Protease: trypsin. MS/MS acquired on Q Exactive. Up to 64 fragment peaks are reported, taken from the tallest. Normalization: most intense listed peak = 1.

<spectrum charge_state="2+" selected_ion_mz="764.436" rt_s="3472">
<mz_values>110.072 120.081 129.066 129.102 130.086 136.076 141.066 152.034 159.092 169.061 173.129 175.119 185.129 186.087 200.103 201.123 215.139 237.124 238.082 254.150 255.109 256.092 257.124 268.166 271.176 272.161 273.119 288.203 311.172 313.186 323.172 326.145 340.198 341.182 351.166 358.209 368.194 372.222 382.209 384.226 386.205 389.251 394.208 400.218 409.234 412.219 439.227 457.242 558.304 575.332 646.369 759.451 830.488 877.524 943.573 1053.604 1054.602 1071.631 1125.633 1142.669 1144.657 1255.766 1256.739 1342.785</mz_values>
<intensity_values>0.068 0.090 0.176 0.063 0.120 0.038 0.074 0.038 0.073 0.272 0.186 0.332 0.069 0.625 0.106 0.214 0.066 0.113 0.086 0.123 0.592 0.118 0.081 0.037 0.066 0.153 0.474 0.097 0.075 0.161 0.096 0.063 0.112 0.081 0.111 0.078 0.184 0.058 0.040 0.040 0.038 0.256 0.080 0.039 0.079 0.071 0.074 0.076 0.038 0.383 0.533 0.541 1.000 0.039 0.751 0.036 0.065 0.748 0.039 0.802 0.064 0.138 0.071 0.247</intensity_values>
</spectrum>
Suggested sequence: GQSLAQLALAWTLR [almost certain]
Matched intensity: 82% | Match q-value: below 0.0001 | Precursor neutral mass: 1526.857 Da
Annotation:
  175.119 y1
  288.203 y2
  389.251 y3
  575.332 y4
  646.369 y5
  759.451 y6
  830.488 y7
  943.573 y8
  1071.631 y9
  1142.669 y10
  1342.785 y12
  186.087 b2
  273.119 b3
  386.205 b4
  457.242 b5
  271.176 y2-NH3
  372.222 y3-NH3
  558.304 y4-NH3
  1054.602 y9-NH3
  1125.633 y10-NH3
  169.061 b2-NH3
  255.109 b3-H2O
  256.092 b3-NH3
  368.194 b4-H2O
  439.227 b5-H2O
  358.209 a4
  173.129 int(SL-CO)
  185.129 int(LA)
  200.103 int(AQ)
  201.123 int(SL)
  215.139 int(TL)
  254.150 int(SLA-H2O)
  272.161 int(SLA)
  313.186 int(LAQ)
  384.226 int(AQLA)
  400.218 int(QSLA)
  159.092 W immonium